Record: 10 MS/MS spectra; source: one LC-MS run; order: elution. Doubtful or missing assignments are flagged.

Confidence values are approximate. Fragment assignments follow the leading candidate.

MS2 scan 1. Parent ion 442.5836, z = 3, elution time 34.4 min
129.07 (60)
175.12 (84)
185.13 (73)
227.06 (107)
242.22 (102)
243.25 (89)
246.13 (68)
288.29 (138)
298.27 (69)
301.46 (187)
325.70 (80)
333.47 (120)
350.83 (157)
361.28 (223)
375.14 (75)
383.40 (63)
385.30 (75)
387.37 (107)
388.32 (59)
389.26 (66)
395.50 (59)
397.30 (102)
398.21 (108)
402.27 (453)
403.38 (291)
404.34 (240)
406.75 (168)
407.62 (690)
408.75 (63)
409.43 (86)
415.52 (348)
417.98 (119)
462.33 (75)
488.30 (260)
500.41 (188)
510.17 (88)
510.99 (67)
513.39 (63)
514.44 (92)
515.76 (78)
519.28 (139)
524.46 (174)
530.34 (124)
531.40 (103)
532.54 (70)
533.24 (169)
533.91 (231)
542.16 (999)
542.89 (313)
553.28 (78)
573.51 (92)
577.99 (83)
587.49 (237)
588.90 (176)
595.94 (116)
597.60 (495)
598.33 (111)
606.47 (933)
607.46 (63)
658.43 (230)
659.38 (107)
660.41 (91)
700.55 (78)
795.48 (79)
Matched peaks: {"y1 +R": 175.12, "y2 +I": 288.29, "y3 +N": 402.27, "y5 +GF": 606.47, "y9^2": 488.30, "b8^2": 389.26, "y3-NH3": 385.30, "b5-NH3": 462.33, "a1": 129.07}
Plausible peptides:
#1 [+27.9949]-KPPGAQLGFNIR: low
#2 K[+27.9949]PPGAQLGFNIR: very low

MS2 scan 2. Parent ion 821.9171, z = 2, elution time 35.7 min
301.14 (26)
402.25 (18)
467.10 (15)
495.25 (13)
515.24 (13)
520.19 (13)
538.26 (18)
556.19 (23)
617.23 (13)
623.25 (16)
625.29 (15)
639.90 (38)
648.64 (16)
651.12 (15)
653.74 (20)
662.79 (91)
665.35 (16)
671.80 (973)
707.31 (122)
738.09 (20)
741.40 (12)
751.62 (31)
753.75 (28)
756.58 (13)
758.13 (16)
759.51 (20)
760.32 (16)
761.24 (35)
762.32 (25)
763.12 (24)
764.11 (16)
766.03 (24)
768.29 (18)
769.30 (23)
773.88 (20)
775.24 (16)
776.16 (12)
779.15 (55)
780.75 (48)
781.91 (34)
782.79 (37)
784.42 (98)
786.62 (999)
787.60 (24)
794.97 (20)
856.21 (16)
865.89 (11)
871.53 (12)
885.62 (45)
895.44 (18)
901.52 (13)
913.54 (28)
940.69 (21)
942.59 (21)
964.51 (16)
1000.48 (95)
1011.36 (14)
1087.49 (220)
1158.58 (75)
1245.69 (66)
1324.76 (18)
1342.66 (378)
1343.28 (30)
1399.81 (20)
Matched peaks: {"y4": 402.25, "y8": 784.42, "y9 +T": 885.62, "y10 +S[+27.9949]": 1000.48, "y11 +S": 1087.49, "y12 +A": 1158.58, "y13 +S": 1245.69, "y14 +P": 1342.66, "y14^2": 671.80, "y15^2 +A": 707.31, "b4": 301.14, "b7 +PSA": 556.19, "b16": 1399.81, "y14-H2O^2": 662.79}
Plausible peptides:
#1 SAAAPSASS[+27.9949]TPTAIASPK: medium
#2 SAAAPSASST[+27.9949]PTAIASPK: very low

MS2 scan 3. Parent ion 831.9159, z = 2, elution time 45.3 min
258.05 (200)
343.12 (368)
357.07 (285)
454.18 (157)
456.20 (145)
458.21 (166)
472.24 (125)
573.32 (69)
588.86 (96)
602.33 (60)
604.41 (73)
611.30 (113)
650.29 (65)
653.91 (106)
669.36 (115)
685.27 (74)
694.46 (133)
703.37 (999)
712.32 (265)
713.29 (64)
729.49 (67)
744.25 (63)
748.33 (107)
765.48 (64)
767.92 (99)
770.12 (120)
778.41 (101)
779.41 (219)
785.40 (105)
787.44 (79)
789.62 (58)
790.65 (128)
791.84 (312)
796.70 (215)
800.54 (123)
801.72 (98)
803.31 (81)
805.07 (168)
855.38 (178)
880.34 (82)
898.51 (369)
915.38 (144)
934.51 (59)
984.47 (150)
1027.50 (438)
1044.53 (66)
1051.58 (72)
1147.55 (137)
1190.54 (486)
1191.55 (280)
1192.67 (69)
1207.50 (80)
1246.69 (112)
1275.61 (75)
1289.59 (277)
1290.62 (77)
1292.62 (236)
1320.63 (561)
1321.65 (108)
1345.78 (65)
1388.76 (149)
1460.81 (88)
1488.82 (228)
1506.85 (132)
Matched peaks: {"y3 +PAR": 343.12, "y4 +E": 472.24, "y6 +TR": 729.49, "y7 +W": 915.38, "y7^2": 458.21, "y8 +E": 1044.53, "y9 +Y": 1207.50, "y9^2": 604.41, "y10^2 +V": 653.91, "y11^2 +V": 703.37, "y12^2 +E": 767.92, "b2 +[+57.0215]-AE": 258.05, "b3 +V": 357.07, "b4 +V": 456.20, "b6 +YE": 748.33, "b7 +W": 934.51, "b9 +TR": 1191.55, "b10 +E": 1320.63, "y4-H2O": 454.18, "y5-NH3": 611.30, "y6-NH3": 712.32, "y8-NH3": 1027.50, "y9-NH3": 1190.54, "y10-NH3": 1289.59, "y11-H2O^2": 694.46, "b5-NH3": 602.33, "a10": 1292.62, "y6-NH3+i": 713.29, "b9+i": 1192.67, "y10-NH3+i": 1290.62, "b10+i": 1321.65}
Plausible peptides:
#1 [+57.0215]-AEVVYEWTREPAR: medium
#2 AE[+57.0215]VVYEWTREPAR: very low

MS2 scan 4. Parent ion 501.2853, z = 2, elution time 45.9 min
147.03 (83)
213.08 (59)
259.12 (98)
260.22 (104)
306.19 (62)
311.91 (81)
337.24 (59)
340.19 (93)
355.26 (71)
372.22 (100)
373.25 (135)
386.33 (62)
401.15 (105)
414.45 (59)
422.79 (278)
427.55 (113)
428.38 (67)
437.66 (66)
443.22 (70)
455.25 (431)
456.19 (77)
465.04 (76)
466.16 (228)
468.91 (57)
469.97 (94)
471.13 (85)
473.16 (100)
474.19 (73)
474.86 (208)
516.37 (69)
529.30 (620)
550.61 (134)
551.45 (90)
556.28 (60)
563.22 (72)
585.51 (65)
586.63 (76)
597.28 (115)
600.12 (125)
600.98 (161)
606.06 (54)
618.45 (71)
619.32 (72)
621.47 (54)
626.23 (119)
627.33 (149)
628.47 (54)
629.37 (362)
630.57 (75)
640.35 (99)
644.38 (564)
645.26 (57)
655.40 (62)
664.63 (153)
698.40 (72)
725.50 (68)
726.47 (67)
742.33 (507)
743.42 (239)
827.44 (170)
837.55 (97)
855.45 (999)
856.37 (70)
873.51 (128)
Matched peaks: {"y1 +K": 147.03, "y2 +L": 260.22, "y3 +L": 373.25, "y4 +R": 529.30, "y5 +D": 644.38, "y6 +V": 743.42, "y6^2": 372.22, "y7^2 +T": 422.79, "b2 +[+27.9949]-ET": 259.12, "b4 +VD": 473.16, "b5 +R": 629.37, "b6 +L": 742.33, "b7 +L": 855.45, "y3-H2O": 355.26, "y5-NH3": 627.33, "b3-H2O": 340.19, "b4-H2O": 455.25, "y7-NH3 or a7": 827.44, "b4-H2O+i": 456.19, "y5-NH3+i": 628.47, "b5+i": 630.57, "y5+i": 645.26, "b7+i": 856.37}
Plausible peptides:
#1 [+27.9949]-ETVDRLLK: fairly high

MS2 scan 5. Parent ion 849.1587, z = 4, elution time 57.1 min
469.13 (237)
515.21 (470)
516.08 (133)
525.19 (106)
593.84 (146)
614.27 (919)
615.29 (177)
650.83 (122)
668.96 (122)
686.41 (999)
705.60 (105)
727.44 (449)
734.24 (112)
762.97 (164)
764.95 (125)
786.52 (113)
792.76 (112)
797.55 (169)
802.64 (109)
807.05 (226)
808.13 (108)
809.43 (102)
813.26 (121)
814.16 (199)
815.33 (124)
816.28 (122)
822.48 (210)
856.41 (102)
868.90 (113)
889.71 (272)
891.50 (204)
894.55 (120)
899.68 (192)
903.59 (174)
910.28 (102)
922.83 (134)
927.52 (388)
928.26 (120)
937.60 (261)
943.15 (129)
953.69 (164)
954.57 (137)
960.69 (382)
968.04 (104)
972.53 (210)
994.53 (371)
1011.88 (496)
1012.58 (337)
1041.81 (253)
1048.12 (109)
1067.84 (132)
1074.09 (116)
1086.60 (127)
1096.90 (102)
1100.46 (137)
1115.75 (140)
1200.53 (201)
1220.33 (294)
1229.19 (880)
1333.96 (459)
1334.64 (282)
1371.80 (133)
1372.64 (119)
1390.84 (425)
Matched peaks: {"y4": 515.21, "y5 +V": 614.27, "y6 +L": 727.44, "y8 +PL": 937.60, "y9 +G": 994.53, "y19^2": 1011.88, "b5": 525.19, "b8 +PAY": 856.41, "b11^2 +SNE": 593.84, "b12^2 +N": 650.83, "b13^2 +A": 686.41, "b16^2 +PGS": 807.05, "b23^2": 1200.53, "b24^2 +G": 1229.19, "b26^2 +PL": 1333.96, "b27^2 +L": 1390.84, "y7-H2O": 822.48, "y4+i": 516.08, "y5+i": 615.29}
Plausible peptides:
#1 RPAISPAYSNENAPGSWN[+0.9840]GDQDAGPLLVENPR: medium
#2 RPAISPAYSNENAPGSWNGDQ[+0.9840]DAGPLLVENPR: very low

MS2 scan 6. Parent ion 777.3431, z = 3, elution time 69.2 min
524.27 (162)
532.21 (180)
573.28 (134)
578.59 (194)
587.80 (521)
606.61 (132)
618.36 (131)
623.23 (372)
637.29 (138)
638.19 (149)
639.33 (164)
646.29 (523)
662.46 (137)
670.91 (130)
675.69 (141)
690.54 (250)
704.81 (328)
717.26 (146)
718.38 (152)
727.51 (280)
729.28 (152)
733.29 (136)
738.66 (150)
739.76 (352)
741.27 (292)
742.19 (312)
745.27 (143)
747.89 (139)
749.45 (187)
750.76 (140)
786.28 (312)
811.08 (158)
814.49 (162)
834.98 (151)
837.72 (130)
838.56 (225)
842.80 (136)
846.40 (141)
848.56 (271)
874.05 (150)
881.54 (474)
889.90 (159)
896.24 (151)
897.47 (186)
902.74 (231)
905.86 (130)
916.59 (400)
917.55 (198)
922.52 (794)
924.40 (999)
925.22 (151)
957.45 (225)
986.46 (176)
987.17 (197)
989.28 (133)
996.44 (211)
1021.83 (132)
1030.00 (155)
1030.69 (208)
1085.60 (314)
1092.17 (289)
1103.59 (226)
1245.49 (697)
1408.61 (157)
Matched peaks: {"y4": 532.21, "y5 +N": 646.29, "y7 +YL": 922.52, "y8 +Y": 1085.60, "y12^2": 729.28, "b6": 745.27, "b8 +ED": 989.28, "b9 +N": 1103.59, "b10^2 +A": 587.80, "b11 +A": 1245.49, "b11^2": 623.23, "b12 +Y": 1408.61, "b12^2": 704.81, "b13^2 +Y": 786.28, "b14^2 +L": 842.80, "b16^2 +ND": 957.45}
Plausible peptides:
#1 S[+27.9949]SEYHLEDNAAYYLNDLER: very low
#2 SS[+27.9949]EYHLEDNAAYYLNDLER: very low
#3 [+27.9949]-SSEYHLEDNAAYYLNDLER: very low

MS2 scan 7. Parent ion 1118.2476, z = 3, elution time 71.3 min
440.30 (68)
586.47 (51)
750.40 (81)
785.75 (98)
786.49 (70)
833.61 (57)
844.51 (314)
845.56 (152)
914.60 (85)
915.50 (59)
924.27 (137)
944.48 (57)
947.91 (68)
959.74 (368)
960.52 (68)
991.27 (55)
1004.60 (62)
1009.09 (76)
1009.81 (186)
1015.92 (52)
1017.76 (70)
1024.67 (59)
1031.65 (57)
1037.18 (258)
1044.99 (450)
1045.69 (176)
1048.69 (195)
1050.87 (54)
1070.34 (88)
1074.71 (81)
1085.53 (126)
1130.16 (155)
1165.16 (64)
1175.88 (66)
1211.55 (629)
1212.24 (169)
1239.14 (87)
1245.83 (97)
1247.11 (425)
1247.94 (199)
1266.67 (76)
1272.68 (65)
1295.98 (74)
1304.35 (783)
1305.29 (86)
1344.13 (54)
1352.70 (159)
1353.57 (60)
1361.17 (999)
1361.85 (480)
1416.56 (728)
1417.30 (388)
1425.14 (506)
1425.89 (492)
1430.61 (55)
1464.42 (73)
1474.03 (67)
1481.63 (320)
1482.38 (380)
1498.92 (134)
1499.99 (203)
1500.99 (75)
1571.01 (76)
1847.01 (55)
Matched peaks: {"y8": 844.51, "y9 +D": 959.74, "y14": 1499.99, "y14^2": 750.40, "y15 +A": 1571.01, "y19^2": 1009.81, "y20^2 +A": 1044.99, "y22^2 +AV": 1130.16, "y23^2 +Y": 1211.55, "y24^2 +A": 1247.11, "y25^2 +N": 1304.35, "y26^2 +N": 1361.17, "y27^2 +Q": 1425.14, "y28^2 +I": 1481.63, "y30^3 +VM[+15.9949]": 1070.34, "b9-NH3": 914.60, "b20-H2O^2": 1024.67, "y8+i": 845.56, "b9-NH3+i": 915.50, "y14+i": 1500.99}
Plausible peptides:
#1 GSVM[+15.9949]IQNNAYAVAVANYAPN[+0.9840]LSKDPVLSTISK: medium
#2 GSVM[+15.9949]IQNNAYAVAVAN[+0.9840]YAPNLSKDPVLSTISK: very low

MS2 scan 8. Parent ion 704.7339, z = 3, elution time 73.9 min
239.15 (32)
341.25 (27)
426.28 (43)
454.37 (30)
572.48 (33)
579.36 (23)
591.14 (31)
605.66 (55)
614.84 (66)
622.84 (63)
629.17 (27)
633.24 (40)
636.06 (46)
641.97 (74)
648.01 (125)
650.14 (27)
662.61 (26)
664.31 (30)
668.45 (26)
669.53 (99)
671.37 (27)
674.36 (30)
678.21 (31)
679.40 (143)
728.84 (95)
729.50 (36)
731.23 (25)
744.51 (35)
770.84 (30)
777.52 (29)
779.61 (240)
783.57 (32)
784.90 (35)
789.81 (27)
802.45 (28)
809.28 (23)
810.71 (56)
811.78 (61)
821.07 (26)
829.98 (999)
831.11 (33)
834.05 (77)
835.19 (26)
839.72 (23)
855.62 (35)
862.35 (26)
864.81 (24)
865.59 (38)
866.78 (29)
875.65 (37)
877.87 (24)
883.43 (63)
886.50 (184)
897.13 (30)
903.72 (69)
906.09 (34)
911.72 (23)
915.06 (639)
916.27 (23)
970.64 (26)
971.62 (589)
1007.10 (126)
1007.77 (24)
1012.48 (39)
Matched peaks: {"y8": 1012.48, "y9^2 +M": 572.48, "y10^2 +T": 622.84, "y12^2 +VL": 728.84, "y13^2 +T": 779.61, "y14^2 +T": 829.98, "y15^2 +I": 886.50, "y16^2 +G": 915.06, "y17^2 +L": 971.62, "y17^3": 648.01, "y18^2 +A": 1007.10, "b4": 341.25, "b5 +I": 454.37, "y11^2 or y5-H2O": 679.40}
Plausible peptides:
#1 VALGITTVLTMTTINTH[+57.0215]LR: low
#2 VALGITTVLTM[+57.0215]TTINTHLR: very low

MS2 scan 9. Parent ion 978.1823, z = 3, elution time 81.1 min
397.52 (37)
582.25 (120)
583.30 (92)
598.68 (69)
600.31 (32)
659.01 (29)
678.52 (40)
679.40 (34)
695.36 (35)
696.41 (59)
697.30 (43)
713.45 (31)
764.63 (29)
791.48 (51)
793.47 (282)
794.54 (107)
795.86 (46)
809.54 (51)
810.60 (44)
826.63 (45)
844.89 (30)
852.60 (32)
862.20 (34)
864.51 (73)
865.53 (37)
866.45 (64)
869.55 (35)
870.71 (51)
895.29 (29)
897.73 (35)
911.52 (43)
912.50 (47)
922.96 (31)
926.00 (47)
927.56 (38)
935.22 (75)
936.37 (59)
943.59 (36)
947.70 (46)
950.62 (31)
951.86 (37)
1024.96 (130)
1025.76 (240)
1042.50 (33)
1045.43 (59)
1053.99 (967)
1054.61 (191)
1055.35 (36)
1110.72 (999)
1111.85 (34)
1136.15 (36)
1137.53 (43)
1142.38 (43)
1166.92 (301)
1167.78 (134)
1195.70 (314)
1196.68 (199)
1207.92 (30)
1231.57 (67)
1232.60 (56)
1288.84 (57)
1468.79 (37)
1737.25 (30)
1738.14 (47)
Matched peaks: {"y7": 793.47, "y8 +A": 864.51, "y11 +PYA": 1195.70, "y17^2": 927.56, "y19^2 +PV": 1025.76, "y20^2 +G": 1053.99, "y21^2 +L": 1110.72, "y24^2 +NEI": 1288.84, "b5": 600.31, "b6 +I": 713.45, "b7 +L": 826.63, "b13": 1468.79, "b14^2 +L": 791.48, "b16 +GV": 1738.14, "b16^2": 869.55, "b6-H2O": 695.36, "b7-NH3": 809.54, "b8-NH3": 866.45, "b5-H2O or y5-NH3": 582.25, "y7+i": 794.54, "y11+i": 1196.68}
Plausible peptides:
#1 ELNNEILGPVIQ[+0.9840]FLGVPYAAPPTGEHR: fairly high

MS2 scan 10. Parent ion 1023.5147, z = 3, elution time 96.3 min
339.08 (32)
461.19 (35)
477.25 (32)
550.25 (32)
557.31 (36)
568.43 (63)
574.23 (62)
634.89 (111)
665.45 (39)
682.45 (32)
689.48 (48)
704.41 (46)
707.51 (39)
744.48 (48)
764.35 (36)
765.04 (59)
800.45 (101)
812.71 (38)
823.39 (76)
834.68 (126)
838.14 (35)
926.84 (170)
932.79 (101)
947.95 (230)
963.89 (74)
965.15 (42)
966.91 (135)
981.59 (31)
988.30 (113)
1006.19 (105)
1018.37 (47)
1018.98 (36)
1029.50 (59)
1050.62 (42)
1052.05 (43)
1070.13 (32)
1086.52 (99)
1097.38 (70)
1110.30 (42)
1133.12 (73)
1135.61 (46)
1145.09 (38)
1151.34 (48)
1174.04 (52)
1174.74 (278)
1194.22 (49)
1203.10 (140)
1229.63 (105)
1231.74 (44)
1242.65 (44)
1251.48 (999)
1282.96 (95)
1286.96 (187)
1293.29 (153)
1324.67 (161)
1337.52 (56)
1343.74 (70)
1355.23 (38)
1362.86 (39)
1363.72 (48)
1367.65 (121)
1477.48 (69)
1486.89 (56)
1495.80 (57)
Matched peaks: {"y6": 682.45, "y17^2": 926.84, "y23^2": 1174.04, "y24^2 +G": 1203.10, "y25^3 +P": 834.68, "y26^2 +A": 1286.96, "y28^2 +GG": 1343.74, "y30^3 +PG": 947.95, "y31^3 +G": 966.91, "b9": 568.43, "b11-H2O": 704.41, "b30-H2O^2": 1293.29, "y25^2 or b29^2": 1251.48}
Plausible peptides:
#1 GGGGPGGGAPGGPGLGLGSLGEERFPVVN[+0.9840]TAYGR: low

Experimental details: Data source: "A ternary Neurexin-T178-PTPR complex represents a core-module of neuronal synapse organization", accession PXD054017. The study's record names Mus musculus and Rattus norvegicus. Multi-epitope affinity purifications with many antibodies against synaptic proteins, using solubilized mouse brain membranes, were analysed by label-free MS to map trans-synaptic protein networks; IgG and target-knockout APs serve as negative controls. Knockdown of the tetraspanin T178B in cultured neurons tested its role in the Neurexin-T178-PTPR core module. Recorded for this sample: material: brain membrane fraction; treatment: affinity purification with anti-GBRA1; method: Orbitrap Elite, CID top10. The digesting enzyme was trypsin. Fragment masses are of low resolution, good to about 0.5 m/z.